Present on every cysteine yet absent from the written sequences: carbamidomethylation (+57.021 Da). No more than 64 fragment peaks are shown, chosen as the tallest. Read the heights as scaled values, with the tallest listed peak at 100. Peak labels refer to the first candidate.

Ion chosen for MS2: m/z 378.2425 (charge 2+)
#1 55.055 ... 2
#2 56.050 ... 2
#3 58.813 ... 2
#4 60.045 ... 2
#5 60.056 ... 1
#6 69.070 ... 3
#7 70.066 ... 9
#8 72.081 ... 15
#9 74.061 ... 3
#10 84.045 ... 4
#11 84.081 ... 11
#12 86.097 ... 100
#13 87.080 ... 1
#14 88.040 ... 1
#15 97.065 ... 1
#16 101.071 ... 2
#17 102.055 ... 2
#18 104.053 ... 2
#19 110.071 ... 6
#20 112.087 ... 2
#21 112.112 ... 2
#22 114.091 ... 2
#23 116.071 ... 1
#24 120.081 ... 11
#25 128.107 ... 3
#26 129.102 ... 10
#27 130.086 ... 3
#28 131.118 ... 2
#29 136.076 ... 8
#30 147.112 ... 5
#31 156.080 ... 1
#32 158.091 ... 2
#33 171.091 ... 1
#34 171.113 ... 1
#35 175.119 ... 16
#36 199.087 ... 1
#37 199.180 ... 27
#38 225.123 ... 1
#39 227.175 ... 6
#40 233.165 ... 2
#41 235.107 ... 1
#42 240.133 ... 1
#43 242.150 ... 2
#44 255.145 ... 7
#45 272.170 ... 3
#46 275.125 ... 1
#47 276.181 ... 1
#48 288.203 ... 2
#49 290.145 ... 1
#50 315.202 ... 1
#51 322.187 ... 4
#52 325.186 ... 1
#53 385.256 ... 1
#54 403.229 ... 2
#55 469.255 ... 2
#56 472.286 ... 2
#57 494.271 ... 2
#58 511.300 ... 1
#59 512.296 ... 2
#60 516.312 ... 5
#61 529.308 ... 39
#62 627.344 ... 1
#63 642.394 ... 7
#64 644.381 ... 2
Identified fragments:
- y1, 175.119
- y2, 272.170
- y3, 385.256
- y4, 472.286
- y5, 529.308
- y6, 642.394
- b2, 227.175
- y1-17, 158.091
- y2-17, 255.145
- y5-18, 511.300
- a2, 199.180
- int(LG), 171.113
- imm. S, 60.045
- imm. P, 70.066
- imm. L/I, 86.097
- imm. R-17, 112.087
Sequences that fit: {"LLGSLPR": "99%"}
Modifications: none
Calculated monoisotopic mass: 754.4701 Da
Bond coverage: 6 of 6
Measured neutral mass: 754.470 Da
Order taken from the database: none

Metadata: Origin (species): Mus musculus. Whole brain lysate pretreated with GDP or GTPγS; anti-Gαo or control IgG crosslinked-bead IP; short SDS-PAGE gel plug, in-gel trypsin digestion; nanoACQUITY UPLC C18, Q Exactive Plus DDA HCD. Sample details: material: whole brain lysate immunoprecipitate; treatment: control IgG IP; extract: gel plug in-gel tryptic digest. Digestion of the proteins employed trypsin. The instrument in this experiment was Q Exactive Plus; ions were fragmented by HCD.